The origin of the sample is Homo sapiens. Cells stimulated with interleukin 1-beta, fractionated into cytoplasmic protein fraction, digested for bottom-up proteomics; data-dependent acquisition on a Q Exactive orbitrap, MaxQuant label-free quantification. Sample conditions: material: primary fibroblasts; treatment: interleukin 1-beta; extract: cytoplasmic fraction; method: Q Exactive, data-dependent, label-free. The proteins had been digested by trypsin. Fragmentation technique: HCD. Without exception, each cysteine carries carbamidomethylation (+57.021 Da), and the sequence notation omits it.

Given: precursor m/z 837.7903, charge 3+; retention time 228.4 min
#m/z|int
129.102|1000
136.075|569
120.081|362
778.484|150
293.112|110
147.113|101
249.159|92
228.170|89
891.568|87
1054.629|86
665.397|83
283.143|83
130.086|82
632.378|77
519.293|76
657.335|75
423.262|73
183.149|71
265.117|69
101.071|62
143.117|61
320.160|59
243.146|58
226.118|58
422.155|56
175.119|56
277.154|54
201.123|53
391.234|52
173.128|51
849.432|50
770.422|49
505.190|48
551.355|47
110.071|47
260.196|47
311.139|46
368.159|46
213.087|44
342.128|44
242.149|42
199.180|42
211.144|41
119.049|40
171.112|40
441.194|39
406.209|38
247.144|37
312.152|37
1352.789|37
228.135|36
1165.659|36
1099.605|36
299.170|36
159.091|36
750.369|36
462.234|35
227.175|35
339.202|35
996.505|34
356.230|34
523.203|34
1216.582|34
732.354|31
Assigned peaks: 147.11 y1 +K | 260.20 y2 +L | 423.26 y3 +Y | 551.36 y4 +K | 665.40 y5 +N | 778.48 y6 +L | 891.57 y7 +I | 1054.63 y8 +Y | 1352.79 y11 +GLQ | 228.17 b2 +VK | 391.23 b3 +Y | 750.37 b6 +EET | 849.43 b7 +V | 996.51 b8 +F | 1216.58 b10 +YG | 129.10 y1-H2O | 130.09 y1-NH3 | 1165.66 y9-NH3 | 211.14 b2-NH3 | 732.35 b6-H2O | 143.12 int GL-CO | 171.11 int GL | 173.13 int TV-CO | 199.18 int IL-CO | 201.12 int TV | 227.18 int IL | 228.14 int LN | 242.15 int LQ | 243.15 int NK | 247.14 int VF | 249.16 int YI-CO | 265.12 int YE-CO | 277.15 int YI | 283.14 int FY-CO | 293.11 int YE | 299.17 int GLQ | 311.14 int FY | 356.23 int LNK | 368.16 int FYG | 406.21 int NKY | 422.16 int YEE | 462.23 int YGLQ | 519.29 int LNKY | 523.20 int YEET | 101.07 imm(Q) | 120.08 imm(F) | 136.08 imm(Y)
ID: VKYEETVFYGLQYILNKYLK
Posterior probability: 99%
Other candidates: -
Modified residues: none
Monoisotopic mass: 2510.3461 Da
Share of listed intensity explained: 84%
Protein: Nicotinamide phosphoribosyltransferase (NAMPT, P43490)
Protein's organism: Homo sapiens
Observed mass: 2510.349 Da
Residues whose order the peaks leave open: V1-K2, E4-T6, L11-Q12